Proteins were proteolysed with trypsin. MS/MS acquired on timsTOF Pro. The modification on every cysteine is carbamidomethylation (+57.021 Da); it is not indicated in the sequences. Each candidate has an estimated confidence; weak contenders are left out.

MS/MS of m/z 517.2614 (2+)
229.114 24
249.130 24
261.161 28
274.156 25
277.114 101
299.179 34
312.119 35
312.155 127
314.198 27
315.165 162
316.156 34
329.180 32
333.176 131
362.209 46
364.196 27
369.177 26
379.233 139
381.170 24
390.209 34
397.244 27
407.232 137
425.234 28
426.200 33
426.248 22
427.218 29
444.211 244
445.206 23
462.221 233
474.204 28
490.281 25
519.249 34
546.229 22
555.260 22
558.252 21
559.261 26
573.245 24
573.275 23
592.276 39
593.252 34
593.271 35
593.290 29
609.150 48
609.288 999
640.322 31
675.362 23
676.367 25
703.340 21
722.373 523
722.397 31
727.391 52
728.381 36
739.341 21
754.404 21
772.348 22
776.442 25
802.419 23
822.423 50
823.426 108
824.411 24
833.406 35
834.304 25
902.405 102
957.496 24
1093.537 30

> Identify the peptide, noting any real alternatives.
(-17.03)-QVTLFEEGK, very high, 99%

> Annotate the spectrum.
internal-LF = 261.161 | b3 = 312.155 | y3-H2O = 315.165 | y3-NH3 = 316.156 | y3 = 333.176 | internal-TLF = 362.209 | a4 = 397.244 | b4-H2O = 407.232 | b4 = 425.234 | y4-H2O = 444.211 | y4 = 462.221 | internal-LFEE = 519.249 | y5 = 609.288 | y6 = 722.373 | y7 = 823.426

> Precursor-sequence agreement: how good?
A theoretical m/z of 517.2637 puts the error at -4.4 ppm.